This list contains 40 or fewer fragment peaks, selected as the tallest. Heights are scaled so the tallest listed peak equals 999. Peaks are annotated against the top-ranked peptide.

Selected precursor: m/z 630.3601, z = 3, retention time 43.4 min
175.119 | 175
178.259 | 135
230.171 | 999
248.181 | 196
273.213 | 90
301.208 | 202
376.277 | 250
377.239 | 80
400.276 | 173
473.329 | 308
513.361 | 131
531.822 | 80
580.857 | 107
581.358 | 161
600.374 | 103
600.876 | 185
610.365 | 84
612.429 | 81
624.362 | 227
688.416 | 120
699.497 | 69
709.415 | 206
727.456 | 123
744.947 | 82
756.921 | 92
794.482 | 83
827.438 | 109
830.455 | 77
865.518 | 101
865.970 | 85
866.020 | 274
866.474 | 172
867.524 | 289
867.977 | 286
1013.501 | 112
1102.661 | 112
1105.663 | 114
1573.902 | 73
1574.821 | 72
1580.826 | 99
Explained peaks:
* 175.119 = y1 +R
* 827.438 = y8
* 1013.501 = y10 +GE
* 756.921 = y13(2+) +AAK[TMT6plex]
* 377.239 = b1 +[TMT6plex]-F
* 531.822 = b6(2+)
* 624.362 = b8(2+) +GQ
* 709.415 = b10(2+) +LG
* 230.171 = intact tag
Matches: {"[TMT6plex]-FAAK[TMT6plex]GEGQLGPAER": 0.90}
PTMs: a TMT 6/10/11-plex tag on the N-terminus and a TMT 6/10/11-plex tag on K4
Molecular formula: C78[13C]8H139N21[15N]2O24
Theoretical neutral mass: 1888.0572 Da
Bond coverage: 6 of 13
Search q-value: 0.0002
Measured neutral mass: 1888.058 Da
Order not shown by the fragments: A2-K4, G5-E6, G7-Q8, L9-G10, P11-E13
Likely co-fragmented peptide: [TMT6plex]-AVLVDK[TMT6plex]DQSPK[TMT6plex] (3+, m/z 629.72): y1 376.277, b2 400.276, y2 473.329, b3 513.361, b4 612.429, y4 688.416, b5 727.456

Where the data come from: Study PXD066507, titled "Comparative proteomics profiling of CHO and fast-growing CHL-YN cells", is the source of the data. Sample species: Cricetulus griseus. The study compares the proteomes of antibody-producing Chinese hamster lung (CHL-YN) cells, antibody-producing CHO-K1 cells and Chinese hamster lung tissue. The aim is to find which features of the fast-growing CHL-YN host come from the tissue and which are unique to the cell line. Biological triplicates of each group were TMT10plex-labelled, pooled and fractionated into 24 fractions, so each run holds all groups. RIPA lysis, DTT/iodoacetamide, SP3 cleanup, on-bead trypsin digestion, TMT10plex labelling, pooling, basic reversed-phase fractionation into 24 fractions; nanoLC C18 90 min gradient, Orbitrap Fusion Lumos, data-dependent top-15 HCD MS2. Sample details: tmt channels: CHO-K1-IgG cells, CHL-YN-IgG cells, lung tissue (triplicates); fraction: 12. Proteins were subjected to digestion with trypsin. The peptide ions were fragmented by HCD; the mass spectrometer was Orbitrap Fusion Lumos.